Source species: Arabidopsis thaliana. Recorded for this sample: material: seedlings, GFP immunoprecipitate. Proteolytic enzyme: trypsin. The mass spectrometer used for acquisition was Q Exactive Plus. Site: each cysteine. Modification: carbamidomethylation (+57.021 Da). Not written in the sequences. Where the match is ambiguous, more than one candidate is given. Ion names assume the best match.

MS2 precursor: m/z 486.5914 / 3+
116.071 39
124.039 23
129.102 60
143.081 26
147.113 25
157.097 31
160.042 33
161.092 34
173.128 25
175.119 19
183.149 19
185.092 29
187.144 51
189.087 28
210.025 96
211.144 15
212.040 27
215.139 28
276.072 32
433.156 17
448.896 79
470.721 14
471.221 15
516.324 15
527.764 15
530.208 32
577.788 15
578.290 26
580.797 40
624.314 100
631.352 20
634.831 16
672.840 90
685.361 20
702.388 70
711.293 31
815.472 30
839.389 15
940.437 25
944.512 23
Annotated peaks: 129.102 y_1-H2O; 147.113 y_1; 183.149 a_2; 211.144 b_2; 433.156 internal-SSEE; 448.896 y_12³⁺; 516.324 y_4; 530.208 internal-PSSEE; 580.797 y_10²⁺; 624.314 y_11²⁺; 631.352 y_5; 672.840 y_12²⁺; 685.361 y_6-NH3; 702.388 y_6; 815.472 y_7; 944.512 y_8
Match: IPSSEEIADRVNK (0.99)
Chemical formula: C61H104N18O23
Error: +0.1 ppm
Bond coverage: 9 of 12
Measured neutral mass: 1456.752 Da
Residues the ladder does not order: S4-E5, R10-N12